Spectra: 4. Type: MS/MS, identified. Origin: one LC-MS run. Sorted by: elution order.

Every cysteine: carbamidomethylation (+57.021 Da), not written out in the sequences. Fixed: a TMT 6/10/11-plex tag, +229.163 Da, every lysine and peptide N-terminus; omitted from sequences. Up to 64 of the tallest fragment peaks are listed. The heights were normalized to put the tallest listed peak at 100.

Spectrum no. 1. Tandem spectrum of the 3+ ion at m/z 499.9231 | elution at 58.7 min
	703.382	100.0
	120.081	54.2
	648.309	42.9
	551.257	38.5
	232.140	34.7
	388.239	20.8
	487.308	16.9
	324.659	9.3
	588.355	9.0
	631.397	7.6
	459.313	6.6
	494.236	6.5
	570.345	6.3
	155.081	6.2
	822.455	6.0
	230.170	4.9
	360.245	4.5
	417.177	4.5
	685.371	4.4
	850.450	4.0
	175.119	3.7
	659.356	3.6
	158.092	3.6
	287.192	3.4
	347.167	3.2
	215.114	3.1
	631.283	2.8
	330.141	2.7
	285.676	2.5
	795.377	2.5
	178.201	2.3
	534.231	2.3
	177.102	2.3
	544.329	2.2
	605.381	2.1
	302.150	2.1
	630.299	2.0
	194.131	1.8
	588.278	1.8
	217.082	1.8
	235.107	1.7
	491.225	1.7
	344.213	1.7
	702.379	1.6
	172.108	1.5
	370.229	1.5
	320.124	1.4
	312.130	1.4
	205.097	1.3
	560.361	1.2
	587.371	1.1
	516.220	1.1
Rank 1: GTVTDFPGFDGR 0.99
Modifications: only the fixed ones
Order not fixed by the main ion series: none
Marked peaks:
	703.382	100.0 = b5
	120.081	54.2 = imm. F
	648.309	42.9 = y6
	551.257	38.5 = y5
	232.140	34.7 = y2
	388.239	20.8 = b2
	487.308	16.9 = b3
	324.659	9.3 = y6^2
	588.355	9.0 = b4
	631.397	7.6 = ?
	459.313	6.6 = a3
	494.236	6.5 = y4
	570.345	6.3 = b4-H2O
	155.081	6.2 = internal-PG
	822.455	6.0 = a6
	230.170	4.9 = tag ion
	360.245	4.5 = a2
	417.177	4.5 = internal-DFPG
	685.371	4.4 = b5-H2O
	850.450	4.0 = b6
	175.119	3.7 = y1
	659.356	3.6 = ?
	158.092	3.6 = y1-NH3
	287.192	3.4 = b1
	347.167	3.2 = y3
	215.114	3.1 = y2-NH3
	631.283	2.8 = y6-NH3
	330.141	2.7 = y3-NH3
	285.676	2.5 = ?
	795.377	2.5 = y7
	178.201	2.3 = ?
	534.231	2.3 = y5-NH3
	177.102	2.3 = internal-GF-CO
	544.329	2.2 = ?
	605.381	2.1 = ?
	302.150	2.1 = internal-FPG
	630.299	2.0 = y6-H2O
	194.131	1.8 = ?
	588.278	1.8 = ?
	217.082	1.8 = internal-TD
	235.107	1.7 = ?
	491.225	1.7 = ?
	344.213	1.7 = ?
	702.379	1.6 = ?
	172.108	1.5 = ?
	370.229	1.5 = b2-H2O
	320.124	1.4 = internal-GFD
	312.130	1.4 = ?
	205.097	1.3 = internal-GF
	560.361	1.2 = a4
	587.371	1.1 = ?
	516.220	1.1 = ?

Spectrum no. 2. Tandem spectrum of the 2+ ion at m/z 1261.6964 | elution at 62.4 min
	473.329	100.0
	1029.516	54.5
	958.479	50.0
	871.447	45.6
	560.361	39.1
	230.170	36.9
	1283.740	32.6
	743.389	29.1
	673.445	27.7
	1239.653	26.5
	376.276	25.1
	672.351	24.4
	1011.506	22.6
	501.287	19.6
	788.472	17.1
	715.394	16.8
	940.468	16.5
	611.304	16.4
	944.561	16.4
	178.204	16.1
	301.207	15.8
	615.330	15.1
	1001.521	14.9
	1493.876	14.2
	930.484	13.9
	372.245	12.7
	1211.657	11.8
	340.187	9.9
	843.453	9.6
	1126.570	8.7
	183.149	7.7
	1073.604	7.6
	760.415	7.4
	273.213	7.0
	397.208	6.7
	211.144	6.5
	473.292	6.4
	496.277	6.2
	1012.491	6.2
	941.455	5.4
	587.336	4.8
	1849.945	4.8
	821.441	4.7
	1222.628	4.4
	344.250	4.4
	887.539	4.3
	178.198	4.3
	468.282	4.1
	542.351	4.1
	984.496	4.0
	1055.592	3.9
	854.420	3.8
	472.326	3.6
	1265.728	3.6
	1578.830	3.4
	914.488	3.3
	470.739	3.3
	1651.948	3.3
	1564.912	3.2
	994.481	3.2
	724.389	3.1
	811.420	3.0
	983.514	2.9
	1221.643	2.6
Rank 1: AAENGAQSAPLPLEGVDISPK 0.99
Modifications: only the fixed ones
Order not fixed by the main ion series: P12-L13
Marked peaks:
	473.329	100.0 = y2
	1029.516	54.5 = b9
	958.479	50.0 = b8
	871.447	45.6 = b7
	560.361	39.1 = y3
	230.170	36.9 = tag ion
	1283.740	32.6 = y10
	743.389	29.1 = b6
	673.445	27.7 = y4
	1239.653	26.5 = b11
	376.276	25.1 = y1
	672.351	24.4 = b5
	1011.506	22.6 = b9-H2O
	501.287	19.6 = b3
	788.472	17.1 = y5
	715.394	16.8 = a6
	940.468	16.5 = b8-H2O
	611.304	16.4 = internal-PLEGVD
	944.561	16.4 = y7
	178.204	16.1 = ?
	301.207	15.8 = b1
	615.330	15.1 = b4
	1001.521	14.9 = a9
	1493.876	14.2 = y12
	930.484	13.9 = a8
	372.245	12.7 = b2
	1211.657	11.8 = a11
	340.187	9.9 = internal-PLE
	843.453	9.6 = a7
	1126.570	8.7 = b10
	183.149	7.7 = internal-PL-CO
	1073.604	7.6 = y8
	760.415	7.4 = ?
	273.213	7.0 = a1
	397.208	6.7 = internal-PLEG
	211.144	6.5 = internal-PL
	473.292	6.4 = a3
	496.277	6.2 = internal-PLEGV
	1012.491	6.2 = b9-NH3
	941.455	5.4 = b8-NH3
	587.336	4.8 = a4
	1849.945	4.8 = b17
	821.441	4.7 = ?
	1222.628	4.4 = b11-NH3
	344.250	4.4 = a2
	887.539	4.3 = y6
	178.198	4.3 = ?
	468.282	4.1 = ?
	542.351	4.1 = y3-H2O
	984.496	4.0 = ?
	1055.592	3.9 = y8-H2O
	854.420	3.8 = b7-NH3
	472.326	3.6 = ?
	1265.728	3.6 = y10-H2O
	1578.830	3.4 = b14
	914.488	3.3 = ?
	470.739	3.3 = ?
	1651.948	3.3 = y14
	1564.912	3.2 = y13
	994.481	3.2 = ?
	724.389	3.1 = ?
	811.420	3.0 = ?
	983.514	2.9 = ?
	1221.643	2.6 = b11-H2O

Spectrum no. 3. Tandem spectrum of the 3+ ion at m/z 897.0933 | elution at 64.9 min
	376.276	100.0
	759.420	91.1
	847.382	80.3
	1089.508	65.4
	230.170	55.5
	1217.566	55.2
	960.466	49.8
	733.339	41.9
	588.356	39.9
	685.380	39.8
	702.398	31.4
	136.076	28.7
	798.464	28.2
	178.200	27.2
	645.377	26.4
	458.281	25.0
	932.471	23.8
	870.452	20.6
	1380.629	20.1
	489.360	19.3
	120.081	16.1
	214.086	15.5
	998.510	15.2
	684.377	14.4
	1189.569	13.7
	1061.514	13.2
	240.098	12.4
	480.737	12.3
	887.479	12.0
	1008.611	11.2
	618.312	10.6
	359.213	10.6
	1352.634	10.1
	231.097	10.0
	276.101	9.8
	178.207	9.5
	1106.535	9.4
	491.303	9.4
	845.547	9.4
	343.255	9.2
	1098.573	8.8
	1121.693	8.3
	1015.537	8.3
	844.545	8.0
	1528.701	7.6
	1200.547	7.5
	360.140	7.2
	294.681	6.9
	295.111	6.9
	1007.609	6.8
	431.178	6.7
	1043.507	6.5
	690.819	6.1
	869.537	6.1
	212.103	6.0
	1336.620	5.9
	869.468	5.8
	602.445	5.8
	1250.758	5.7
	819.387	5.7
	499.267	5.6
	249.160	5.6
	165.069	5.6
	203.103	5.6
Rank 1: IDCDNLEQYFM(+15.99)QQGGGPDK 0.99
Modifications: oxidation on M11
Order not fixed by the main ion series: F10-M11
Marked peaks:
	376.276	100.0 = y1
	759.420	91.1 = y6
	847.382	80.3 = b5
	1089.508	65.4 = b7
	230.170	55.5 = tag ion
	1217.566	55.2 = b8
	960.466	49.8 = b6
	733.339	41.9 = b4
	588.356	39.9 = y3
	685.380	39.8 = ?
	702.398	31.4 = y5
	136.076	28.7 = imm. Y
	798.464	28.2 = ?
	178.200	27.2 = ?
	645.377	26.4 = y4
	458.281	25.0 = b2
	932.471	23.8 = a6
	870.452	20.6 = y7-NH3
	1380.629	20.1 = b9
	489.360	19.3 = ?
	120.081	16.1 = imm. F
	214.086	15.5 = ?
	998.510	15.2 = y8-NH3
	684.377	14.4 = ?
	1189.569	13.7 = a8
	1061.514	13.2 = a7
	240.098	12.4 = ?
	480.737	12.3 = ?
	887.479	12.0 = y7
	1008.611	11.2 = ?
	618.312	10.6 = b3
	359.213	10.6 = ?
	1352.634	10.1 = a9
	231.097	10.0 = ?
	276.101	9.8 = internal-M(+15.99)Q
	178.207	9.5 = ?
	1106.535	9.4 = ?
	491.303	9.4 = y2
	845.547	9.4 = ?
	343.255	9.2 = b1
	1098.573	8.8 = y9-CH4SO
	1121.693	8.3 = ?
	1015.537	8.3 = y8
	844.545	8.0 = ?
	1528.701	7.6 = ?
	1200.547	7.5 = b8-NH3
	360.140	7.2 = ?
	294.681	6.9 = y3^2
	295.111	6.9 = internal-FM(+15.99)
	1007.609	6.8 = ?
	431.178	6.7 = ?
	1043.507	6.5 = ?
	690.819	6.1 = ?
	869.537	6.1 = ?
	212.103	6.0 = internal-GGP
	1336.620	5.9 = ?
	869.468	5.8 = y7-H2O
	602.445	5.8 = ?
	1250.758	5.7 = ?
	819.387	5.7 = a5
	499.267	5.6 = y8-H2O^2
	249.160	5.6 = ?
	165.069	5.6 = ?
	203.103	5.6 = ?

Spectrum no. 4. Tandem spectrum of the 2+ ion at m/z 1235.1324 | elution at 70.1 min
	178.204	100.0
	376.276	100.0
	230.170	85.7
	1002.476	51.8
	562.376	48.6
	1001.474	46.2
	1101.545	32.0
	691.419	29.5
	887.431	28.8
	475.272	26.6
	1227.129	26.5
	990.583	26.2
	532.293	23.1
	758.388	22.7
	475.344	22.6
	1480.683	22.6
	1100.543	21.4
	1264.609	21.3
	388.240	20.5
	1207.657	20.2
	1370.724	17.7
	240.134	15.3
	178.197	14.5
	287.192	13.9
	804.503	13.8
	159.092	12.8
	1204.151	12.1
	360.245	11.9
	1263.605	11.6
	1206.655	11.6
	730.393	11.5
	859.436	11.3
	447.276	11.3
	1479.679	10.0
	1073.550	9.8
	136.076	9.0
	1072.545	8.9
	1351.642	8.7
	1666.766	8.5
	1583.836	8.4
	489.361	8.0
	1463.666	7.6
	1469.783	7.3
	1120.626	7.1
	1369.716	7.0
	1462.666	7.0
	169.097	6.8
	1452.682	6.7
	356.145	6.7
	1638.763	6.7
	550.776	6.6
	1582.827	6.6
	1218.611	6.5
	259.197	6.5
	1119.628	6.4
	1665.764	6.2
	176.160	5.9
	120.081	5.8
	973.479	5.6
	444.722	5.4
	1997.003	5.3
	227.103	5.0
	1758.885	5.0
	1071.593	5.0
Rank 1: GTSGPEENVYSEWLESVK 0.99
Modifications: only the fixed ones
Order not fixed by the main ion series: P5-E6
Marked peaks:
	178.204	100.0 = ?
	376.276	100.0 = y1
	230.170	85.7 = tag ion
	1002.476	51.8 = b8 isotope
	562.376	48.6 = y3
	1001.474	46.2 = b8
	1101.545	32.0 = ?
	691.419	29.5 = y4
	887.431	28.8 = b7
	475.272	26.6 = b3
	1227.129	26.5 = ?
	990.583	26.2 = y6
	532.293	23.1 = b4
	758.388	22.7 = b6
	475.344	22.6 = y2
	1480.683	22.6 = ?
	1100.543	21.4 = b9
	1264.609	21.3 = ?
	388.240	20.5 = b2
	1207.657	20.2 = ?
	1370.724	17.7 = ?
	240.134	15.3 = ?
	178.197	14.5 = ?
	287.192	13.9 = b1
	804.503	13.8 = y5
	159.092	12.8 = imm. W
	1204.151	12.1 = ?
	360.245	11.9 = a2
	1263.605	11.6 = b10
	1206.655	11.6 = y8
	730.393	11.5 = a6
	859.436	11.3 = a7
	447.276	11.3 = a3
	1479.679	10.0 = b12
	1073.550	9.8 = a9 isotope
	136.076	9.0 = imm. Y
	1072.545	8.9 = a9
	1351.642	8.7 = ?
	1666.766	8.5 = b13 isotope
	1583.836	8.4 = y11 isotope
	489.361	8.0 = ?
	1463.666	7.6 = b12-NH3 isotope
	1469.783	7.3 = ?
	1120.626	7.1 = y7 isotope
	1369.716	7.0 = y9
	1462.666	7.0 = b12-NH3
	169.097	6.8 = ?
	1452.682	6.7 = ?
	356.145	6.7 = internal-PEE
	1638.763	6.7 = ?
	550.776	6.6 = ?
	1582.827	6.6 = y11
	1218.611	6.5 = ?
	259.197	6.5 = a1
	1119.628	6.4 = y7
	1665.764	6.2 = b13
	176.160	5.9 = ?
	120.081	5.8 = ?
	973.479	5.6 = a8
	444.722	5.4 = ?
	1997.003	5.3 = ?
	227.103	5.0 = internal-PE
	1758.885	5.0 = ?
	1071.593	5.0 = ?

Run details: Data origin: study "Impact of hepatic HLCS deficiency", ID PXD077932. Species sampled: Mus musculus. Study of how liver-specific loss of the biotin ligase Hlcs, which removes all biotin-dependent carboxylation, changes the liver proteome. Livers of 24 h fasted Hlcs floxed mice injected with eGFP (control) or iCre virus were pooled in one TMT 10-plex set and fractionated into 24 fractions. Proteins were digested with trypsin. Acquisition details: instrument Orbitrap Fusion Lumos, fragmentation HCD.